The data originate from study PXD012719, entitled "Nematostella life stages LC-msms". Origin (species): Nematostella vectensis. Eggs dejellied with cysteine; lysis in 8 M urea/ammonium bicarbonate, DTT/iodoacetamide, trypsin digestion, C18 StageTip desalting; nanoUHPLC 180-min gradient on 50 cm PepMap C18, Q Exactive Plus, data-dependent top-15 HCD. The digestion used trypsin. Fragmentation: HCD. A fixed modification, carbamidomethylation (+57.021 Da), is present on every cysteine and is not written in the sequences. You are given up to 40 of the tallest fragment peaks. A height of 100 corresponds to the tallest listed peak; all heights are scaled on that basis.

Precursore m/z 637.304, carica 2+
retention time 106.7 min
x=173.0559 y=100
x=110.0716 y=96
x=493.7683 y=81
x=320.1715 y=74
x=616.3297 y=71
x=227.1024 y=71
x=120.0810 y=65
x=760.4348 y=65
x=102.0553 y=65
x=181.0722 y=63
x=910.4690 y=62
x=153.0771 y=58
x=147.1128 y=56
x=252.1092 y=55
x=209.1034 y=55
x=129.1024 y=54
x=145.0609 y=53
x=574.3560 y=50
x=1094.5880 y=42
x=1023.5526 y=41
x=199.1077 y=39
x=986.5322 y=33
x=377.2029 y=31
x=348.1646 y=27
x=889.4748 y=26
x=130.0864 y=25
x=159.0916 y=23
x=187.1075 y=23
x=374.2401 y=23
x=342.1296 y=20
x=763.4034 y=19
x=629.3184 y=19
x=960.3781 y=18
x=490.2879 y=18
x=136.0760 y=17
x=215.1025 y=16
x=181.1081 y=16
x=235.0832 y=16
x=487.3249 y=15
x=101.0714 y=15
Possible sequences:
  [Carbamyl]-EDPEWSLNIK: 90%
Calculated monoisotopic mass: 1272.5986 Da; Explained intensity: 40%; Protein match: Vitellogenin (NEMVEDRAFT_v1g205229, A7S177); Protein's organism: Nematostella vectensis; Order not shown by the fragments: N8-I9
What each peak is: b1 = 173.0559; y8(2+) = 493.7683; y6 = 760.4348; Imm-E = 102.0553; y1 = 147.1128; y1-18 = 129.1024; a1 = 145.0609; y5 = 574.3560; y8 = 986.5322; y7 = 889.4748; y1-17 = 130.0864; Imm-W = 159.0916; y3 = 374.2401; int DPE = 342.1296; y4 = 487.3249